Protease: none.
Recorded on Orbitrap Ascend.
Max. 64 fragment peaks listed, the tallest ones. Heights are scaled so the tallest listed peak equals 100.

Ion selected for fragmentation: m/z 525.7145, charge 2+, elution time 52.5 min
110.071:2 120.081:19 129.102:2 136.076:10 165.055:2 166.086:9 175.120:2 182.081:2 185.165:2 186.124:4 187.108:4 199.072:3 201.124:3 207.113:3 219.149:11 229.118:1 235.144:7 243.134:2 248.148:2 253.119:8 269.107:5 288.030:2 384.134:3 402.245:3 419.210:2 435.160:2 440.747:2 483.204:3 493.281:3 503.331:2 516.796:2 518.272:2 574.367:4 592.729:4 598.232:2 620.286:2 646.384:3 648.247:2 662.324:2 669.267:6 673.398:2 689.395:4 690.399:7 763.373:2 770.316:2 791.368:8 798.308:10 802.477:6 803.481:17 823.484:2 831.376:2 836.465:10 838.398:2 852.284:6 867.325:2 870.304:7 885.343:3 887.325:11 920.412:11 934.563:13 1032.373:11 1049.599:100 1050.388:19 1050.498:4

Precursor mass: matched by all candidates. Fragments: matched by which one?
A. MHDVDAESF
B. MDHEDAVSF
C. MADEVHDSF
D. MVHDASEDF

Answer: A

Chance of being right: 0.99
Peak identities:
m/z 166.086: y1 +F
m/z 253.119: y2 +S
m/z 269.107: b2 +MH
m/z 384.134: b3 +D
m/z 483.204: b4 +V
m/z 598.232: b5 +D
m/z 669.267: b6 +A
m/z 798.308: b7 +E
m/z 885.343: b8 +S
m/z 867.325: b8-H2O
m/z 770.316: a7
m/z 110.071: imm(H)
m/z 120.081: imm(F)